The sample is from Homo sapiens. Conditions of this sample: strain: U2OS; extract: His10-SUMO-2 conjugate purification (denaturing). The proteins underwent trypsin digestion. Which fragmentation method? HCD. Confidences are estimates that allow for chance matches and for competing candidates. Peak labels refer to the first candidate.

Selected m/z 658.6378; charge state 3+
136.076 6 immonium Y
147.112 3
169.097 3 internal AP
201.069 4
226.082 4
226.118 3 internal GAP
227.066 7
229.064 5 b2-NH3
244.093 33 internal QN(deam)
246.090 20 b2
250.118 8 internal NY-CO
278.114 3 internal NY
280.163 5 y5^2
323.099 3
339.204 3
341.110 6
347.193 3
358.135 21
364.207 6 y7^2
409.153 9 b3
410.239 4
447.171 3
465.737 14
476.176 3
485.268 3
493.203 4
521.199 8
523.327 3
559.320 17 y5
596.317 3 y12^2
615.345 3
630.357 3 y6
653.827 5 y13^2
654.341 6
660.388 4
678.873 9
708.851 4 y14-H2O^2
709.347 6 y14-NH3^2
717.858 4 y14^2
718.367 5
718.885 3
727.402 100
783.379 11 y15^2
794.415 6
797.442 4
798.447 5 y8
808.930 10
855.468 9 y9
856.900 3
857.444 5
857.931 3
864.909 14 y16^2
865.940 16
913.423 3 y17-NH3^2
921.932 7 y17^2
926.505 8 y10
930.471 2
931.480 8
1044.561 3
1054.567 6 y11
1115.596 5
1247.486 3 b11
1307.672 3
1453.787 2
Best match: MNYMQN(deam)HQAGAPAPSLSR 95%; or MNYMQ(deam)NHQAGAPAPSLSR 5%
Mods: deamidation on N6 | Calculated monoisotopic mass: 1972.8884 Da | Share of listed intensity explained: 41% | Bonds covered: 13 of 17 | From protein: Chromodomain-helicase-DNA-binding protein 8 (CHD8, Q9HCK8) | Protein positions: 1962-1979 | Species: Homo sapiens